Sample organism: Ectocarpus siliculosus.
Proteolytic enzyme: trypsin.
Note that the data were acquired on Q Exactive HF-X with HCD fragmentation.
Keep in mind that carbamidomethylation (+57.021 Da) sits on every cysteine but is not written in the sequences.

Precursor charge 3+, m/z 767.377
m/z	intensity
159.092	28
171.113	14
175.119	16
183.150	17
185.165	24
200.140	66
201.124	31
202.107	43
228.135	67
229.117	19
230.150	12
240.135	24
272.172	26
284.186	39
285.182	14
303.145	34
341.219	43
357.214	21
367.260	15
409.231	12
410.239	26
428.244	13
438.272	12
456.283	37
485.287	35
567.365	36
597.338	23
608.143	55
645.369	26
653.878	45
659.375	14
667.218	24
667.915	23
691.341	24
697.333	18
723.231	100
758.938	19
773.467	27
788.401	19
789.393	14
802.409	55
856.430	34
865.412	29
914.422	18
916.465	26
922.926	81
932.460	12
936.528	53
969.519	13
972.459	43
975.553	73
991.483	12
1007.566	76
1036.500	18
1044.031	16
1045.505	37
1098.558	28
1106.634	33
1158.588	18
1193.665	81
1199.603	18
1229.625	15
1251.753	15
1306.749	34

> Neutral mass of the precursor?
2299.109 Da, the result of (m/z minus 1.00728) times 3.

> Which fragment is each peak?
y2 303.145
y6 788.401
y7 916.465
y8 1045.505
y9 1158.588
y10 1229.625
y15^2 865.412
y16^2 922.926
y17^2 972.459
y18^2 1036.500
y18^3 691.341
b2 229.117
b3 357.214
b4 456.283
y16-NH3^2 914.422
b4-H2O 438.272
a2 201.124

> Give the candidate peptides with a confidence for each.
- VEKVN[+0.9840]GANEEALEQTLRDFH | 0.95